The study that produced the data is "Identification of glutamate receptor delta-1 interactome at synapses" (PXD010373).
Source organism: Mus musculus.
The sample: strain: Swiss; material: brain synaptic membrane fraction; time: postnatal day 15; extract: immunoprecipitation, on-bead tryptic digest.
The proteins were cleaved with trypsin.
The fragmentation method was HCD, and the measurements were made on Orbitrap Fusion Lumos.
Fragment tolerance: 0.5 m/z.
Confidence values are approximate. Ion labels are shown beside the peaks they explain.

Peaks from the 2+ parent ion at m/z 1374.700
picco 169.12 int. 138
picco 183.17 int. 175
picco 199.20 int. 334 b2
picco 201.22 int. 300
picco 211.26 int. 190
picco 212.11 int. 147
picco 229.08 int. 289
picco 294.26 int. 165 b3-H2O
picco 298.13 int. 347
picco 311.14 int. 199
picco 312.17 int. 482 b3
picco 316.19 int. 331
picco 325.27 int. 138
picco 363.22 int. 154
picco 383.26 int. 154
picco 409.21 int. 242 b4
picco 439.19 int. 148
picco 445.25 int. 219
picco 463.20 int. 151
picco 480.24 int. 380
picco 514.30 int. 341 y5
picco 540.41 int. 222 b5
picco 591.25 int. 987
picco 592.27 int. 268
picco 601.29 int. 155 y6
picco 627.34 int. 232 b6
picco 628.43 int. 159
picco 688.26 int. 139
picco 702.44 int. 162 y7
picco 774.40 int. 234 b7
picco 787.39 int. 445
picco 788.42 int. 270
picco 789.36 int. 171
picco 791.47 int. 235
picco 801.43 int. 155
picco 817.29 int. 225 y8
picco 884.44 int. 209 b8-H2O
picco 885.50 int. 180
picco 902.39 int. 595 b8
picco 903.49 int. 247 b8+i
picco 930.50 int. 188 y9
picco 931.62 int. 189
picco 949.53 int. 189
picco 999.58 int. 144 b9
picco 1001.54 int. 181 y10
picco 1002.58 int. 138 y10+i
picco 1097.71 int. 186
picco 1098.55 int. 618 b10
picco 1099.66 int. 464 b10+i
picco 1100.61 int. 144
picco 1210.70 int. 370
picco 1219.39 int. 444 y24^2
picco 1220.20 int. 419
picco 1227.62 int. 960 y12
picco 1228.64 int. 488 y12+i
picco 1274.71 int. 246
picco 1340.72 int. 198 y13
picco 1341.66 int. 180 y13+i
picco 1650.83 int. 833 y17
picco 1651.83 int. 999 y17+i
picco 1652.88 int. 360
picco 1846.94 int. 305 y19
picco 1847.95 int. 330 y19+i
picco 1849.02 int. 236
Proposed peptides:
- TPIPMSFQPVPGGVLPEALDTSHGTSI, probability 99%
Mods: none | Intensity explained: 54% | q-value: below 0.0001 | Species: Mus musculus | Neutral mass: 2747.385 Da